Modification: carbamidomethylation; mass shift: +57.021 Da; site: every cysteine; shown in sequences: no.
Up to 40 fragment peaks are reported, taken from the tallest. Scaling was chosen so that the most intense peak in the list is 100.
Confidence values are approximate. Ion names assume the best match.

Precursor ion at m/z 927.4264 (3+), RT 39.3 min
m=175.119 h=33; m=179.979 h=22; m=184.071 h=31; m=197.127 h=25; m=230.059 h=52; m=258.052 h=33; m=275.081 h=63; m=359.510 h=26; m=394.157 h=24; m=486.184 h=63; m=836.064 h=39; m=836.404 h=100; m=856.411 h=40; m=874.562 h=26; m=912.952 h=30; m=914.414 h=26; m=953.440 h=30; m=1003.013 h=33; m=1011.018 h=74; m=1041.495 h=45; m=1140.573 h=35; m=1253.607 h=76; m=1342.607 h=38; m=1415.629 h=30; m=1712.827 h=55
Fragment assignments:
| m/z | ion |
|---|---|
| 175.119 | y1 |
| 197.127 | internal-PV |
| 258.052 | b2-NH3 |
| 275.081 | b2 |
| 486.184 | internal-PEGSD |
| 856.411 | y15 2+ |
| 912.952 | y16 2+ |
| 1011.018 | y18 2+ |
| 1041.495 | y8 |
| 1140.573 | y9 |
| 1253.607 | b12 |
| 1342.607 | y11 |
Proposed peptides:
* CNPEGSDPVILANASDVSHFGYFQR (confidence 0.90)
Modified residues: only the fixed ones | Molecular formula: C121H178N34O40S | Theoretical neutral mass: 2779.2660 Da | Explained intensity: 53% | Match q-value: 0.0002 | Residues the ladder does not order: C1-N2, P3-D7, P8-V9, L11-A12, N13-A14, S15-D16, S18-Q24

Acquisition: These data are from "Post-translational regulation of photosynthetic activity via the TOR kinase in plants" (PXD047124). Species of origin: Nicotiana benthamiana. Experimental condition: material: leaf; treatment: biotin labelling; extract: streptavidin enrichment of biotinylated proteins. enzyme=trypsin. The instrument in this experiment was Q Exactive; ions were fragmented by HCD.